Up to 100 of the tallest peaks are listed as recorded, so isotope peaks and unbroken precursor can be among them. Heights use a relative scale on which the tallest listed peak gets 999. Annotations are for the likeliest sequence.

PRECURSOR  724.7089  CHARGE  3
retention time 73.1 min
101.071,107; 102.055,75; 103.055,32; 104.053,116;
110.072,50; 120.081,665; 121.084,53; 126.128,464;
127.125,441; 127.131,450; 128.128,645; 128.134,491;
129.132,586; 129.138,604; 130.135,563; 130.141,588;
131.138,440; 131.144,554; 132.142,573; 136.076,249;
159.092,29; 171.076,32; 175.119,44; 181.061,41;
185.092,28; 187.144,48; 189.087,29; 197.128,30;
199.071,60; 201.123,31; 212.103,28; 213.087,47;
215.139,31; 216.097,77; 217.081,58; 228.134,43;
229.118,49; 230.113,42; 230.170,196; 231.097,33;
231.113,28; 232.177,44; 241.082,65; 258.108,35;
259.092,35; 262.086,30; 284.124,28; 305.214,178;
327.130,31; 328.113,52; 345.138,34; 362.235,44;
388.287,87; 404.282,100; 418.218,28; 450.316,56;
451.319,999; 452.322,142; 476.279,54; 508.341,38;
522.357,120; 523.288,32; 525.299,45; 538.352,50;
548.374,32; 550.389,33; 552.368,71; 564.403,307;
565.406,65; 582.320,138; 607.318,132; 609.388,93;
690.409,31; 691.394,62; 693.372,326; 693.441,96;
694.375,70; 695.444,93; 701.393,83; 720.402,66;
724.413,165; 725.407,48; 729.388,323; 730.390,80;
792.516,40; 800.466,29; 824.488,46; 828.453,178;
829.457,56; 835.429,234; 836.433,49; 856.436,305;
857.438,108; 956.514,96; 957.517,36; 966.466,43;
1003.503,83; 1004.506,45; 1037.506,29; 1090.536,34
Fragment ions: 101.071 [imm(Q)], 102.055 [imm(E)], 120.081 [imm(F)], 121.084 [imm(F) 13C], 126.128 [reporter ion], 127.125 [reporter ion], 127.131 [reporter ion], 128.128 [reporter ion], 128.134 [reporter ion], 129.132 [reporter ion], 129.138 [reporter ion], 130.135 [reporter ion], 130.141 [reporter ion], 131.138 [reporter ion], 131.144 [reporter ion], 132.142 [reporter ion], 136.076 [imm(Y)], 305.214 [tag ion], 362.235 [b1], 451.319 [y1], 452.322 [y1 13C], 522.357 [y2], 525.299 [b2], 582.320 [b3], 609.388 [y3], 701.393 [a4], 729.388 [b4], 730.390 [b4 13C], 800.466 [a5], 828.453 [b5], 829.457 [b5 13C], 956.514 [b6], 957.517 [b6 13C]
Peptide matches:
1) [TMTpro]-GYGFVQFDTEDSAK[TMTpro], near certain
Mods: a TMTpro tag on the N-terminus and a TMTpro tag on K14; Chemical formula: C86[13C]14H148N18[15N]4O31; Monoisotopic mass: 2171.1032 Da; Share of listed intensity explained: 69%; Bonds covered: 9 of 13; Residues whose order the peaks leave open: F7-D11

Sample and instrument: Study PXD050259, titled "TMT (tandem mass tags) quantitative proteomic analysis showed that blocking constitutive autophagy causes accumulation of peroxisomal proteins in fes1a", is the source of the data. Sample organism: Arabidopsis thaliana. Experimental condition: material: seedlings; medium: MS solid medium. Digestion protease: trypsin. MS2 spectra: HCD, acquired on Q Exactive HF.